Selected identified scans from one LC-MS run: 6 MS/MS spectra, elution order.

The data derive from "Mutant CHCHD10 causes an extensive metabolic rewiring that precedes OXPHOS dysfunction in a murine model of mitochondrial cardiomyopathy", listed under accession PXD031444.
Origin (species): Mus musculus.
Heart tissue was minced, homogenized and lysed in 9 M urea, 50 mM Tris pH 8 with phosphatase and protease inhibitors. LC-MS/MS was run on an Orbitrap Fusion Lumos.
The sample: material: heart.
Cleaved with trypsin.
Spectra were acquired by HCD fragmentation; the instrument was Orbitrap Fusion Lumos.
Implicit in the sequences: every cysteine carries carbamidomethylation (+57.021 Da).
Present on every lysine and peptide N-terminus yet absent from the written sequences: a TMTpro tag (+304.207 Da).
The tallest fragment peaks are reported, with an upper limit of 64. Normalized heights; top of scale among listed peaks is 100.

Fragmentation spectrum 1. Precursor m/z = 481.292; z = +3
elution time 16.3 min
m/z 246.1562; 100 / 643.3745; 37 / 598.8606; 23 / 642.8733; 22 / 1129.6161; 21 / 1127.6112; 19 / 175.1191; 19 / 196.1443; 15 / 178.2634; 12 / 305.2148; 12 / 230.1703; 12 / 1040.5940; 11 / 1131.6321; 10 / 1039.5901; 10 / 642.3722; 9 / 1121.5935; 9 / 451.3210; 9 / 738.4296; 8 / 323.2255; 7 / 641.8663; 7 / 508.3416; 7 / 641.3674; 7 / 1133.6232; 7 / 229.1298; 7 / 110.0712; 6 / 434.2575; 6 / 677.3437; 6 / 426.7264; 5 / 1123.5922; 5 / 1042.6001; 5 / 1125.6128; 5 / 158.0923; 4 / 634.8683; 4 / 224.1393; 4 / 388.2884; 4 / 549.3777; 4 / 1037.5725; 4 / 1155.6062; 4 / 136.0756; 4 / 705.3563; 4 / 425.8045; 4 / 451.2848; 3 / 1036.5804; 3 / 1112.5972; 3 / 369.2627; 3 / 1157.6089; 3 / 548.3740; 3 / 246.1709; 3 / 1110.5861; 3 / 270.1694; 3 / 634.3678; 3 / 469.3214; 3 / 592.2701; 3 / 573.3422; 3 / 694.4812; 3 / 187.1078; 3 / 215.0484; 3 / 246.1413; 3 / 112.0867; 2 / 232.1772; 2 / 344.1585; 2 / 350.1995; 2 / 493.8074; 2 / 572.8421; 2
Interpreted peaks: 112.0867 [Imm-R-NH3], 158.0923 [y1-NH3+], 175.1191 [y1+], 229.1298 [y2-NH3+], 246.1562 [y2+], 305.2148 [intact tag], 344.1585 [y3-NH3+], 369.2627 [b1++], 425.8045 [b2++], 469.3214 [b3++], 592.2701 [y6+], 598.8606 [b6++], 705.3563 [y7+]
Sequences that fit: {"KISGSDAR": "95%"}
Theoretical neutral mass: 1440.8546 Da | Observed mass: 1440.854 Da

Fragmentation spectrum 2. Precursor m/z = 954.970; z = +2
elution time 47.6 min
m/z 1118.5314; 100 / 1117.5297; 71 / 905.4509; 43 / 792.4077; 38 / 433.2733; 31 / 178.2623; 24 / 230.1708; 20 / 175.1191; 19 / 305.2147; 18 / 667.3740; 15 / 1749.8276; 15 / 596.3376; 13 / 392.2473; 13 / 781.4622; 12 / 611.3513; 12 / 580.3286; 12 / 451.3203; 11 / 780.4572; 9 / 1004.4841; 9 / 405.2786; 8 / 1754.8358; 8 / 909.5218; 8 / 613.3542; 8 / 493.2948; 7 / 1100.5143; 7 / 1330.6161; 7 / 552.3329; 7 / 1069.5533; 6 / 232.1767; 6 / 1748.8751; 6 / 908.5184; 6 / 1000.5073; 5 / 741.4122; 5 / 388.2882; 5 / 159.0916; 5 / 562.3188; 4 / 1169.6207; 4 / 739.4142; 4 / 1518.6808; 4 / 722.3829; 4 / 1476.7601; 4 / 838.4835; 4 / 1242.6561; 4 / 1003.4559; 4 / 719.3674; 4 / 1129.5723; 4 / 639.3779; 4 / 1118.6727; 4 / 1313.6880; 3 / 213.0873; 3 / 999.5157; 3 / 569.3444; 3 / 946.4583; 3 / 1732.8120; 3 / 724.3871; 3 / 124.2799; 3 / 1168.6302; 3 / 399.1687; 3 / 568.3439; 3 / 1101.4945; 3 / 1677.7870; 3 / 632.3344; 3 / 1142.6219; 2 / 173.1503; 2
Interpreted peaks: 159.0916 [Imm-W], 175.1191 [y1+], 305.2147 [intact tag], 392.2473 [b1+], 399.1687 [internal PDW], 493.2948 [b2+], 552.3329 [a3+], 562.3188 [b3-H2O+], 580.3286 [b3+], 632.3344 [y5+], 719.3674 [y6+], 792.4077 [b5+], 905.4509 [y7+], 946.4583 [precursor-NH3++], 1003.4559 [y8-NH3+], 1004.4841 [b7+], 1117.5297 [y9+]
Sequences that fit: {"STSPDPDWSSQLER": "99%"}
Theoretical neutral mass: 1907.9186 Da | Observed mass: 1907.925 Da
Looks chimeric with: QYALQCVQCK/2 at m/z 953.51, with 451.3203 [y1+], 596.3376 [b2+], 611.3513 [y2+], 667.3740 [b3+], 739.4142 [y3+], 780.4572 [b4+], 838.4835 [y4+], 908.5184 [b5+]

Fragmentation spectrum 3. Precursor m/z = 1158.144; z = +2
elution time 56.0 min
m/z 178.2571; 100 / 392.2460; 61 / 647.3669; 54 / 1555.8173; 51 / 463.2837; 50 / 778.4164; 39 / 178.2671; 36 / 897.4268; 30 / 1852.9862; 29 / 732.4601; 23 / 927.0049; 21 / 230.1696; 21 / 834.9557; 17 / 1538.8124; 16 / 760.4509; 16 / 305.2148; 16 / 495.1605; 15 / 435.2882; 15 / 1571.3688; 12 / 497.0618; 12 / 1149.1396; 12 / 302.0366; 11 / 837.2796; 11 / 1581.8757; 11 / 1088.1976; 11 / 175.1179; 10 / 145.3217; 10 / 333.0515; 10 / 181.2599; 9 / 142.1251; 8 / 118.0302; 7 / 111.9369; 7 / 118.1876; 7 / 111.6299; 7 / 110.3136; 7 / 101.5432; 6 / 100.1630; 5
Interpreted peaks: 175.1179 [y1+], 305.2148 [intact tag], 392.2460 [b1+], 435.2882 [a2+], 463.2837 [b2+], 647.3669 [b4+], 732.4601 [a5+], 760.4509 [b5+], 778.4164 [y10++], 834.9557 [y11++], 897.4268 [y7+], 927.0049 [y13++], 1149.1396 [precursor-H2O++], 1555.8173 [y10+], 1852.9862 [y13+]
Sequences that fit: {"SAPSIPKENFSCLTR": "90%"}
Theoretical neutral mass: 2314.2600 Da | Observed mass: 2314.273 Da

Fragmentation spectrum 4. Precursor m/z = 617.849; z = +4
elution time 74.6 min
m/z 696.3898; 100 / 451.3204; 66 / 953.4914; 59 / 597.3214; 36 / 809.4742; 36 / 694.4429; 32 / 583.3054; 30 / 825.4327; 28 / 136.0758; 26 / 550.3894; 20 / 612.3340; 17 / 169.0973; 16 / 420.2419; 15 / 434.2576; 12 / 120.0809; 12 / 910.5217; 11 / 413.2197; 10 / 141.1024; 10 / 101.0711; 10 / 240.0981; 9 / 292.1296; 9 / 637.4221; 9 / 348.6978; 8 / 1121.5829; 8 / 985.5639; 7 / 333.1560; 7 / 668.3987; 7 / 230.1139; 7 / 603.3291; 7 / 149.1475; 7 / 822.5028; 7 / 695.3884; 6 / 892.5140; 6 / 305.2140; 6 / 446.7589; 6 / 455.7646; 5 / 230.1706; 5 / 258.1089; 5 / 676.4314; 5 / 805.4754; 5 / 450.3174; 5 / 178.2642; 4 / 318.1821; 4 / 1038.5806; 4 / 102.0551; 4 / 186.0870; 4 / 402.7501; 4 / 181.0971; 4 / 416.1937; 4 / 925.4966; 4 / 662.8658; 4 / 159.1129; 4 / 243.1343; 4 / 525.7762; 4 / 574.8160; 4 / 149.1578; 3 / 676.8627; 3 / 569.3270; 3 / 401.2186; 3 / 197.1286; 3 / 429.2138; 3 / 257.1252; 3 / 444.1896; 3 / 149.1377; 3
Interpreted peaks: 101.0711 [Imm-Q], 102.0551 [Imm-E], 120.0809 [Imm-F], 136.0758 [Imm-Y], 186.0870 [internal QG], 230.1139 [internal TQ], 257.1252 [internal QQ], 292.1296 [internal YQ], 305.2140 [intact tag], 318.1821 [internal GFI], 333.1560 [internal QGF], 402.7501 [y5-H2O++], 434.2576 [b1+], 451.3204 [y1+], 550.3894 [y2+], 569.3270 [a2+], 597.3214 [b2+], 637.4221 [y3+], 668.3987 [a3+], 676.4314 [y4-H2O+], 694.4429 [y4+], 696.3898 [b3+], 805.4754 [y5-NH3+], 809.4742 [b4+], 822.5028 [y5+], 892.5140 [b5-H2O+], 910.5217 [b5+], 985.5639 [y6+], 1038.5806 [b6+]
Sequences that fit: {"EYVLTQQGFIYQGSVK": "99%"}
Theoretical neutral mass: 2467.3608 Da | Observed mass: 2467.367 Da

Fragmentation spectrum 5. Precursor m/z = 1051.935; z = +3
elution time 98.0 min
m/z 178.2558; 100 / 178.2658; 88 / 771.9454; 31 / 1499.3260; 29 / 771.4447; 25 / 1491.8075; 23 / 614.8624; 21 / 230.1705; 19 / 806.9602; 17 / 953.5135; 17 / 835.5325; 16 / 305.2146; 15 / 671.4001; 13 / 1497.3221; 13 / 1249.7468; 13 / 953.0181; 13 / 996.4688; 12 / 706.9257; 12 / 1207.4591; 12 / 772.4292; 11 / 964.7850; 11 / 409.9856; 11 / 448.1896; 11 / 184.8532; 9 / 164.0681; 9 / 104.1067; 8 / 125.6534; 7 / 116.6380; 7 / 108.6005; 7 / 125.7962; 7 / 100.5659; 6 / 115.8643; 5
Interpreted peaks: 305.2146 [intact tag], 614.8624 [b5++], 671.4001 [b6++], 706.9257 [b7++], 771.4447 [b8++], 771.9454 [b8++ isotope], 806.9602 [b9++], 835.5325 [y4+], 953.0181 [b11++], 953.5135 [b11++ isotope], 1249.7468 [y8+]
Sequences that fit: {"EKFSQLAEAYEVLSDEVKR": "90%"}
Theoretical neutral mass: 3152.7539 Da | Observed mass: 3152.783 Da

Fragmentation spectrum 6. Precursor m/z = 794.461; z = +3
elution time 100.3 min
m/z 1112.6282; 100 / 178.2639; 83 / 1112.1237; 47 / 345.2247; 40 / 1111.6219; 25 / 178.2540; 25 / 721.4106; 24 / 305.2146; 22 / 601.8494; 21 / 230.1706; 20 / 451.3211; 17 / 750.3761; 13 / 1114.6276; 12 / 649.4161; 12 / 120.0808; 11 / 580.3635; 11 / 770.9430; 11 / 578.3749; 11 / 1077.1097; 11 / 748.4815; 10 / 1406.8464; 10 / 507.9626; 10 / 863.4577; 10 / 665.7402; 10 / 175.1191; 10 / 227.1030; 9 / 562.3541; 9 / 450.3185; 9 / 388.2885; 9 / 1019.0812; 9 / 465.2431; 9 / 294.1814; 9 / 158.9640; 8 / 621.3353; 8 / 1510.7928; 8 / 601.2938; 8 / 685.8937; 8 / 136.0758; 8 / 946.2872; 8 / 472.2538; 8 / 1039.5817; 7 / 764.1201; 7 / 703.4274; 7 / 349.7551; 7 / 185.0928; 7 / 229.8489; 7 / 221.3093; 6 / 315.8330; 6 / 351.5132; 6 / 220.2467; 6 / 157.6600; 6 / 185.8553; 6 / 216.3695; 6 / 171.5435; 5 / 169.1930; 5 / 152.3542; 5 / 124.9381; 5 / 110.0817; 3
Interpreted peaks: 175.1191 [y1+], 305.2146 [intact tag], 345.2247 [y3+], 465.2431 [b1+], 621.3353 [b3+], 703.4274 [y10++], 750.3761 [b4+], 863.4577 [b5+], 1019.0812 [b13++]
Sequences that fit: {"CGVEIISLKALEDLGR": "90%"}
Theoretical neutral mass: 2380.3645 Da | Observed mass: 2380.361 Da